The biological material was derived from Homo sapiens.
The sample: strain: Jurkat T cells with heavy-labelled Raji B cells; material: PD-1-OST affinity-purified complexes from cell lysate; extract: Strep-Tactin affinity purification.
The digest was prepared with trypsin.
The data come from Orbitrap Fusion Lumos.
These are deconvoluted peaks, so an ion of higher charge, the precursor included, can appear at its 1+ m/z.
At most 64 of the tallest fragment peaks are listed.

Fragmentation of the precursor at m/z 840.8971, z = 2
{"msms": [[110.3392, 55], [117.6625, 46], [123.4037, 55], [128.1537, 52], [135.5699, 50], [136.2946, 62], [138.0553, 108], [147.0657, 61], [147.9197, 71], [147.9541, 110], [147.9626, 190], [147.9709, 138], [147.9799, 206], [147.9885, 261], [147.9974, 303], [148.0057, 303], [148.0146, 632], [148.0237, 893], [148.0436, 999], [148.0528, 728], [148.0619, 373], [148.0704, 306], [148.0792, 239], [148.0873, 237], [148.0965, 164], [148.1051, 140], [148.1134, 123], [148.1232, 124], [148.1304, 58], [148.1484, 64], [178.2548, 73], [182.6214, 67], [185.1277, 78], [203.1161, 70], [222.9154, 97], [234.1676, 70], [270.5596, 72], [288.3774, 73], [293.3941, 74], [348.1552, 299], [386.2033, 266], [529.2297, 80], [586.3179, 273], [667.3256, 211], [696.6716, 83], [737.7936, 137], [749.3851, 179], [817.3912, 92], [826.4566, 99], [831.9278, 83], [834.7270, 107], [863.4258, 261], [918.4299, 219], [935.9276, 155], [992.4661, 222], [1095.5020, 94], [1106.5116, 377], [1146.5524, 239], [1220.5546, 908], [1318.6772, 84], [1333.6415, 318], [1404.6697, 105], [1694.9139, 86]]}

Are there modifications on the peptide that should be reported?
Affirmative: a heavy SILAC label on R14.

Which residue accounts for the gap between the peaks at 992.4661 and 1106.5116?
The gap amounts to 114.0455; the matching residue is asparagine (N) at residue mass 114.0429.

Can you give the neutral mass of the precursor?
1679.780 Da [(m/z − 1.00728) × 2].

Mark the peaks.
185.1277: y(1)
348.1552: b(3)
386.2033: y(3)
586.3179: y(5)
667.3256: y(11) 2+
749.3851: y(6)
863.4258: y(7)
992.4661: y(8)
1106.5116: y(9)
1220.5546: y(10)
1333.6415: y(11)
1404.6697: y(12)

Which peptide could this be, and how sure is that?
EFALNNENYSLSNR[+10.0083]
Match confidence: near certain, 99%
Could also be: none close

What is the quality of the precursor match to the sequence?
Theory gives m/z 840.8962; the error is then +1.0 ppm.